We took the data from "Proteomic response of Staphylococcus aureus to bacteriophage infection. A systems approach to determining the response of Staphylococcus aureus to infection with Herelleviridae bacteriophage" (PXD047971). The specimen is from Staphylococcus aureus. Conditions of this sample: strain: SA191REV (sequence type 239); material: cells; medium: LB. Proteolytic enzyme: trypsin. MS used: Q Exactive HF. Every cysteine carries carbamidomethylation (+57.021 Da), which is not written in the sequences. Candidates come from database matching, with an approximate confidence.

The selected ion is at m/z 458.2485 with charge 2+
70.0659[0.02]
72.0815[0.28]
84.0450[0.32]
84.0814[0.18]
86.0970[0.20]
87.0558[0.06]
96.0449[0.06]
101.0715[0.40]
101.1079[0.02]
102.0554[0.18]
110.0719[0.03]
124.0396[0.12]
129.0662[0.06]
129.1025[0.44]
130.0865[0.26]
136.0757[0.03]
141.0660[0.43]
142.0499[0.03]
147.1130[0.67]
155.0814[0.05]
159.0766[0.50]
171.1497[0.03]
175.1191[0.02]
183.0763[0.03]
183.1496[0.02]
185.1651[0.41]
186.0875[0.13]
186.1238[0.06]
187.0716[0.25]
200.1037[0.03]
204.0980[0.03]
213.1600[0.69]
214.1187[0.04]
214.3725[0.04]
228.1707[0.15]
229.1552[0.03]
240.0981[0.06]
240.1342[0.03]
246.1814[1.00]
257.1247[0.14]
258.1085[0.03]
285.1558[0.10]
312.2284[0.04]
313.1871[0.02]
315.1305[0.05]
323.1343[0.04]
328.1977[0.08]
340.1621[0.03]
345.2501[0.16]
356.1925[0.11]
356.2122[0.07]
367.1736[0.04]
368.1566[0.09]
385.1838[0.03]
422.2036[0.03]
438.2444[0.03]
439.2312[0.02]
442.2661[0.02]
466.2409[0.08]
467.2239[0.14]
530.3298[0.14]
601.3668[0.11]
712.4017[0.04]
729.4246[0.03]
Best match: GEQAANVVK
Posterior probability: 0.99
Also possible: n/a
PTMs: none
Calculated mass: 914.4821 Da
Error: +0.3 ppm
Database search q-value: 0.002
Precursor neutral mass: 914.482 Da
Marked peaks:
m/z 72.0815: immonium V
m/z 84.0450: immonium E-H2O
m/z 84.0814: immonium K-NH3
m/z 87.0558: immonium N
m/z 101.0715: immonium Q
m/z 101.1079: immonium K
m/z 102.0554: immonium E
m/z 129.1025: y1-H2O
m/z 130.0865: y1-NH3
m/z 147.1130: y1
m/z 159.0766: a2
m/z 187.0716: b2
m/z 228.1707: y2-H2O
m/z 229.1552: y2-NH3
m/z 246.1814: y2
m/z 257.1247: int(AAN)
m/z 285.1558: int(ANV)
m/z 313.1871: int(NVV)
m/z 315.1305: b3
m/z 345.2501: y3
m/z 356.1925: int(AANV)
m/z 368.1566: b4-H2O
m/z 385.1838: int(QAAN)
m/z 442.2661: y4-NH3
m/z 530.3298: y5
m/z 601.3668: y6
m/z 712.4017: y7-NH3
m/z 729.4246: y7